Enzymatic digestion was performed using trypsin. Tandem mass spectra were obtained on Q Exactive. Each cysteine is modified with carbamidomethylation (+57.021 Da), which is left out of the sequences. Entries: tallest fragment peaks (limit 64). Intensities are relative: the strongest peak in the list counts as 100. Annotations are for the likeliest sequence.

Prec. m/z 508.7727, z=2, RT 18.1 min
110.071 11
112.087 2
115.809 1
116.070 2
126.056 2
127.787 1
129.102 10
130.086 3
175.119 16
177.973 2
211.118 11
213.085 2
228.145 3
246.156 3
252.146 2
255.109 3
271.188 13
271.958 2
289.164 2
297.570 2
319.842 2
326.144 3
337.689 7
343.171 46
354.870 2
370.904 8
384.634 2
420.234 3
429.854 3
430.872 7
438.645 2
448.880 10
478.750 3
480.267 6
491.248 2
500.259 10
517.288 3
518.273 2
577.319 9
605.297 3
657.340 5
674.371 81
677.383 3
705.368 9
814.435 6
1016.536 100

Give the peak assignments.
y1 (175.119), y4 (480.267), y5 (577.319), y5^2 (289.164), y6 (674.371), y6^2 (337.689), b2 (228.145), b3 (343.171), b7 (705.368), y6-NH3 (657.340), b2-NH3 (211.118), b3-NH3 (326.144), parent-NH3^2 (500.259), parent (1016.536), internal DP (213.085), H immonium (110.071), R-NH3 immonium (112.087)

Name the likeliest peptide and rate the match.
1. ARDPPPAHR - 0.99

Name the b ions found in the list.
b2, b3 and b7.